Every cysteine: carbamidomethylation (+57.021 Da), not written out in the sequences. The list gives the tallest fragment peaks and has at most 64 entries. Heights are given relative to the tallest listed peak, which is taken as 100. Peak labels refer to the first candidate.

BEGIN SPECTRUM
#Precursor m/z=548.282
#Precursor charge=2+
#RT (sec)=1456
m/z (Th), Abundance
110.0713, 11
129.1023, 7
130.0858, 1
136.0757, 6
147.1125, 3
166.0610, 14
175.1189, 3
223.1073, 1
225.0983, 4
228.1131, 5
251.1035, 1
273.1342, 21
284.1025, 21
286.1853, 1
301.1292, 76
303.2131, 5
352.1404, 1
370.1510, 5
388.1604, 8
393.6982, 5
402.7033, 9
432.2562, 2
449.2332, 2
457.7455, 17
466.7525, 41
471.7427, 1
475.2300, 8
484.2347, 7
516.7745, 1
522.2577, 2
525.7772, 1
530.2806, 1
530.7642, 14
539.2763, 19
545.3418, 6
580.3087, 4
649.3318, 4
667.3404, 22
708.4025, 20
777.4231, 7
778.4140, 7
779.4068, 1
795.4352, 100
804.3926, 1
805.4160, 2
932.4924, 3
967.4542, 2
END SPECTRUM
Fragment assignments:
y1 147.11
y2 303.21
y3 432.26
y4 545.34
y5 708.40
y6 795.44
y7 932.49
y7++ 466.75
b2 301.13
b3 388.16
b7++ 475.23
y1-H2O 129.10
y1-NH3 130.09
y2-NH3 286.19
y6-H2O 777.42
y6-NH3 778.41
y7-H2O++ 457.75
b3-H2O 370.15
a2 273.13
precursor-H2O++ 539.28
int. SY-CO 223.11
int. HS 225.10
int. SY 251.10
imm(H) 110.07
imm(Y) 136.08
Putative peptide: YHSYLERK [very high]
Modified residues: none
Monoisotopic mass: 1094.5509 Da
Intensity explained: 75%
Backbone bonds with an ion: 7 of 7

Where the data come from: Recorded for this sample: run type: standard. Fragmentation technique: HCD. Source: synthetic peptides.